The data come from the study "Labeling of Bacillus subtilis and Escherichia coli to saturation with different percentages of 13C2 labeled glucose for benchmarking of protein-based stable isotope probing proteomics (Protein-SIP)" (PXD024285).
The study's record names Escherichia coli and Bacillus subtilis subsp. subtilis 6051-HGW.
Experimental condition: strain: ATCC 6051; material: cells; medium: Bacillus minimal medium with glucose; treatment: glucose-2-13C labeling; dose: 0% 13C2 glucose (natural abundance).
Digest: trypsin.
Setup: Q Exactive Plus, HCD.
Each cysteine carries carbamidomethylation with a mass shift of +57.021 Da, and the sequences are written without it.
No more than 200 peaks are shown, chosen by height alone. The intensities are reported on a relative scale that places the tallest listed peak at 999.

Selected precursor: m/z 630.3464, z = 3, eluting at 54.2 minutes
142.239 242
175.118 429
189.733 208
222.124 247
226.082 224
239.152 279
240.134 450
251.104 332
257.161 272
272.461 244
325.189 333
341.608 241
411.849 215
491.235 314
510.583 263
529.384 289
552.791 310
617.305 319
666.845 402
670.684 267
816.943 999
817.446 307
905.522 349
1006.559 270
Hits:
- KQPVQSNTTNFDILKR [strong, 90%]
Modified residues: none
Share of listed intensity explained: 51%
Bonds covered: 5 of 15
Source protein: Cell cycle protein GpsB (gpsB, P0CI74)
Protein positions: 68-83
Organism: Bacillus subtilis
Residues whose order the peaks leave open: K1-Q2, P3-T8, N10-D12, I13-K15
Fragment matches:
816.943 y14++
240.134 b2-NH3
175.118 y1
905.522 y7
325.189 internal QPV
817.446 y14++ isotope
529.384 y4
239.152 b2-H2O
257.161 b2
1006.559 y8